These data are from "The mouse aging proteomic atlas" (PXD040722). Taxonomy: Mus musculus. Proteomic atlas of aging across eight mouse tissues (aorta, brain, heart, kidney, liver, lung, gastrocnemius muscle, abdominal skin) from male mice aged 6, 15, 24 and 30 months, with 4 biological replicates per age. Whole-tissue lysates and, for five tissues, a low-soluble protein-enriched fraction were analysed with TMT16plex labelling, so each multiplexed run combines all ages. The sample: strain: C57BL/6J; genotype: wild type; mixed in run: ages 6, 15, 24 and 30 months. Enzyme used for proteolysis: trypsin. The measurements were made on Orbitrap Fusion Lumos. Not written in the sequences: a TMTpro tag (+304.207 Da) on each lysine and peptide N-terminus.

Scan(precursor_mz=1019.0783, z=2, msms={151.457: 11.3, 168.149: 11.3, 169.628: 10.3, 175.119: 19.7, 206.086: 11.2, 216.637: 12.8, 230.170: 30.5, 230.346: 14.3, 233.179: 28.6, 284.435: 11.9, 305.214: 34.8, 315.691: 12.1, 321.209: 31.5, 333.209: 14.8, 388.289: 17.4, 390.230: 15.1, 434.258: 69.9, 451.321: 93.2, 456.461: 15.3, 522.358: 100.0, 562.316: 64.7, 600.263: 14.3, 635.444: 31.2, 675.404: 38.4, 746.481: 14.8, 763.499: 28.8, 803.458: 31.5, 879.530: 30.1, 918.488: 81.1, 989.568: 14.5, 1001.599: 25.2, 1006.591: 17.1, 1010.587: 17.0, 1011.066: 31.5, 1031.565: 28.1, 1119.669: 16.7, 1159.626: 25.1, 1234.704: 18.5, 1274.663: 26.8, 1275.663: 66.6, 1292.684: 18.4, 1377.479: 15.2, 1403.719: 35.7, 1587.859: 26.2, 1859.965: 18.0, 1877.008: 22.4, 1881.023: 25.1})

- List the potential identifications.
  EQLQDLQDQIAK
How sure: almost certain

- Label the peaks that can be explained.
  451.32	y1
522.36	y2
635.44	y3
763.50	y4
1006.59	y6
1119.67	y7
1234.70	y8
434.26	b1
562.32	b2
675.40	b3
803.46	b4
918.49	b5
1031.57	b6
1159.63	b7
1274.66	b8
746.48	y4-NH3
989.57	y6-NH3
305.21	whole tag